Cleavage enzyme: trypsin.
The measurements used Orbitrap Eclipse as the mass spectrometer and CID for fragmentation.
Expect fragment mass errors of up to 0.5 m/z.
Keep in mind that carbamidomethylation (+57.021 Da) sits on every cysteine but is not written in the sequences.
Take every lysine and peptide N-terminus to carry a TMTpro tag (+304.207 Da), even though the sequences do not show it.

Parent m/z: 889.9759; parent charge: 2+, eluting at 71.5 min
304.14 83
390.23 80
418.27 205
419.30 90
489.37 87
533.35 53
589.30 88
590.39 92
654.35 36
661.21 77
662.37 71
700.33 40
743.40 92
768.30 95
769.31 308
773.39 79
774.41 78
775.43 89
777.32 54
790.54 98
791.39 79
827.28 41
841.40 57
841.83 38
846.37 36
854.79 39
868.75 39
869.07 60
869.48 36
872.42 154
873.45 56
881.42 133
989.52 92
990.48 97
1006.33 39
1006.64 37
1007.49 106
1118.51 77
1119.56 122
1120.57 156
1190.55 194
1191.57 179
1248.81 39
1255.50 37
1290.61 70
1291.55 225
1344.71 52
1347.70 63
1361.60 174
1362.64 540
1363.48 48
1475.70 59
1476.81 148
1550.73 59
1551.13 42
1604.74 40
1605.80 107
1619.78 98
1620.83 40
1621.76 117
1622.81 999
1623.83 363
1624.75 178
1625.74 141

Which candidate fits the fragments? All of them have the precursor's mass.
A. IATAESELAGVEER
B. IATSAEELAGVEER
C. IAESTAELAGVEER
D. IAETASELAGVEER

Answer: A
Match counts for b and y ions: 17 for A, 13 for B, 12 for C and 14 for D.

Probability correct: 0.99
Fragment ions:
| m/z | ion |
|---|---|
| 304.14 | y2 |
| 390.23 | a1 |
| 418.27 | b1 |
| 489.37 | b2 |
| 589.30 | y5 |
| 590.39 | b3 |
| 773.39 | y7 |
| 790.54 | b5 |
| 989.52 | y9 |
| 1006.64 | b7 |
| 1118.51 | y10 |
| 1119.56 | b8 |
| 1190.55 | b9 |
| 1191.57 | b9 M+1 |
| 1290.61 | y12 |
| 1344.71 | y13-NH3 |
| 1361.60 | y13 |
| 1475.70 | b12 |
| 1604.74 | b13 |